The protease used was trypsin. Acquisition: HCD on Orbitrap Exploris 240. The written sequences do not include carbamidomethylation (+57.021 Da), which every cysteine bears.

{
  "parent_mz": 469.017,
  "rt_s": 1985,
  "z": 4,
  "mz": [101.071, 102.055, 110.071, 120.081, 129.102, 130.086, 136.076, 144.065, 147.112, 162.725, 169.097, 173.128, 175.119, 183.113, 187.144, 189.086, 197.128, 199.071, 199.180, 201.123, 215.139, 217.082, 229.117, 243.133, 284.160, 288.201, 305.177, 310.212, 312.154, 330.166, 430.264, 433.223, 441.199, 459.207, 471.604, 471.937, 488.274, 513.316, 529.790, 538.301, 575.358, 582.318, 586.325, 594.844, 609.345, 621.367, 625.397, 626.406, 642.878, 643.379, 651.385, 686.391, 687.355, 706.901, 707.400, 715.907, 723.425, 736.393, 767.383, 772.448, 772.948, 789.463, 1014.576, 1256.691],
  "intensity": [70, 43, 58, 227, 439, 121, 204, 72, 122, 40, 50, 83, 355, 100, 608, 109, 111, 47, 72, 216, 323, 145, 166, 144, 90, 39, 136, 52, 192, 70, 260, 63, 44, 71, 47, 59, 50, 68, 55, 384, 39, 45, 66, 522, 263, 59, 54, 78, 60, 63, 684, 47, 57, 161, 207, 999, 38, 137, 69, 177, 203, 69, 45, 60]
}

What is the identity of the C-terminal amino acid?
Arginine, written R.

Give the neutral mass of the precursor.
1872.039 Da; that is (m/z − 1.00728) times 4.

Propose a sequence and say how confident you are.
IDTIEIITDRQSGKKR
Probability: 0.99

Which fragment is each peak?
101.071  immonium Q
102.055  immonium E
175.119  y1
187.144  internal TI-CO
189.086  internal DT-CO
197.128  internal TI-H2O
199.071  internal DT-H2O
201.123  a2
215.139  internal TI
217.082  internal DT
229.117  b2
243.133  internal IE
312.154  b3-H2O
330.166  b3
430.264  y7++
459.207  internal DTIE
529.790  y9-NH3++
538.301  y9++
575.358  y5
586.325  y10-NH3++
594.844  y10++
642.878  y11-NH3++
643.379  y11-NH3++ iso1
651.385  y11++
686.391  y6-NH3
706.901  y12-H2O++
707.400  y12-NH3++
715.907  y12++
772.448  y13++
772.948  y13++ iso1